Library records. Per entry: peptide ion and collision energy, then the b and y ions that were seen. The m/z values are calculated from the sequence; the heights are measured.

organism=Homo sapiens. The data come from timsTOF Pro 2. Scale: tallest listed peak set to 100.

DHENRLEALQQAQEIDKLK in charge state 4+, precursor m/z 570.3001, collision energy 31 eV
253.093 Th, 80 b2
260.197 Th, 33 y2
388.292 Th, 59 y3
447.707 Th, 75 b7^2+
483.225 Th, 77 b8^2+
503.319 Th, 36 y4
536.803 Th, 56 y9^2+
539.767 Th, 98 b9^2+
603.797 Th, 73 b10^2+
657.375 Th, 64 y11^2+
667.826 Th, 89 b11^2+
703.345 Th, 70 b12^2+
745.445 Th, 71 y6
765.364 Th, 38 b6
873.504 Th, 63 y7
944.541 Th, 40 y8
965.444 Th, 100 b8
1013.550 Th, 62 y17^2+
1072.600 Th, 62 y9
1078.528 Th, 42 b9
1405.682 Th, 43 b12

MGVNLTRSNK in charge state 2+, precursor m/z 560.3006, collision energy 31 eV
348.188 Th, 36 y3
402.181 Th, 37 b4
504.289 Th, 17 y4
605.337 Th, 24 y5
718.421 Th, 32 y6
772.413 Th, 39 b7
832.464 Th, 100 y7
931.532 Th, 48 y8
988.553 Th, 34 y9

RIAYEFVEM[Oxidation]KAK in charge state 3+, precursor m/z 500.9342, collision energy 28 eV
341.230 Th, 24 b3
346.245 Th, 18 y3
361.199 Th, 28 y6^2+
390.706 Th, 20 b6^2+
493.280 Th, 31 y4
504.293 Th, 100 b4
616.305 Th, 9 y10^2+
622.323 Th, 33 y5
633.336 Th, 49 b5
642.326 Th, 24 b10^2+
721.391 Th, 26 y6
780.404 Th, 42 b6
868.460 Th, 17 y7
997.502 Th, 5 y8
1008.515 Th, 16 b8

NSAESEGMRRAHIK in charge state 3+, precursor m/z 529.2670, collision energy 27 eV
397.256 Th, 35 y3
402.162 Th, 35 b4
468.293 Th, 41 y4
484.782 Th, 49 y8^2+
592.819 Th, 49 y10^2+
657.341 Th, 58 y11^2+
692.859 Th, 78 y12^2+
720.344 Th, 43 b13^2+
736.375 Th, 100 y13^2+

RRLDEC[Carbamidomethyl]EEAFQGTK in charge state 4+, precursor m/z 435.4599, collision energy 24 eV
271.164 Th, 62 b4^2+
305.182 Th, 43 y3
415.701 Th, 57 b6^2+
433.241 Th, 59 y4
480.222 Th, 100 b7^2+
541.320 Th, 26 b4
544.743 Th, 16 b8^2+
580.262 Th, 65 b9^2+
580.309 Th, 72 y5
651.346 Th, 33 y6
653.796 Th, 34 b10^2+
670.363 Th, 35 b5
780.389 Th, 30 y7

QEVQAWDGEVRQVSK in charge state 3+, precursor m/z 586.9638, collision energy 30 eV
357.177 Th, 22 b3
358.724 Th, 30 y6^2+
451.756 Th, 23 y8^2+
461.272 Th, 28 y4
485.235 Th, 25 b4
509.270 Th, 28 y9^2+
556.273 Th, 29 b5
602.309 Th, 56 y10^2+
617.373 Th, 15 y5
637.828 Th, 61 y11^2+
701.857 Th, 100 y12^2+
713.839 Th, 3 b12^2+
716.441 Th, 15 y6
751.392 Th, 45 y13^2+
763.373 Th, 24 b13^2+
806.889 Th, 33 b14^2+
815.913 Th, 15 y14^2+
845.484 Th, 7 y7
902.505 Th, 19 y8
914.400 Th, 20 b8
1017.532 Th, 26 y9
1274.649 Th, 9 y11

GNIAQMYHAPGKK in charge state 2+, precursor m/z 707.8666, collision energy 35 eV
285.156 Th, 100 b3
332.229 Th, 71 y3
356.193 Th, 77 b4
429.282 Th, 65 y4
500.319 Th, 82 y5
615.292 Th, 65 b6
637.378 Th, 51 y6
800.441 Th, 85 y7
915.414 Th, 38 b8
986.451 Th, 15 b9
1059.540 Th, 34 y9
1083.504 Th, 63 b10
1130.578 Th, 33 y10